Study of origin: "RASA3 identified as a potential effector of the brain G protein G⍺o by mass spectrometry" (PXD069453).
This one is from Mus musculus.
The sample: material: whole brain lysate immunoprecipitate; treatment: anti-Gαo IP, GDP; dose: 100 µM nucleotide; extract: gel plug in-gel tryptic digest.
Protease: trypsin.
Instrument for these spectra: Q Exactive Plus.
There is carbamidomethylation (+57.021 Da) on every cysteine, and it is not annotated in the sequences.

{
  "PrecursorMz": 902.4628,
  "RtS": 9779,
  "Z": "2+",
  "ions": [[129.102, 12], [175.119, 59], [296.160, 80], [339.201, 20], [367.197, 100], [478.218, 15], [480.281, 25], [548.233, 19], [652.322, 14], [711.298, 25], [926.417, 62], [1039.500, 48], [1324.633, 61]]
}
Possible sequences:
#1 [Gln->pyro-Glu]-QLAALGDILSKYEEDR, near certain
Modified residues: cyclisation to pyroglutamate on the N-terminus | Formula: C79H126N20O28 | Calculated monoisotopic mass: 1802.9050 Da | Mass error: +3.3 ppm | From protein: Rho guanine nucleotide exchange factor 11 (Arhgef11, Q68FM7) | Protein positions: 493-508 | Protein's organism: Mus musculus
Assignments: b4 367.20, b3 296.16, y7 926.42, y11 1324.63, y1 175.12, y8 1039.50, b5 480.28, y5 711.30, a4 339.20, y4 548.23, b7 652.32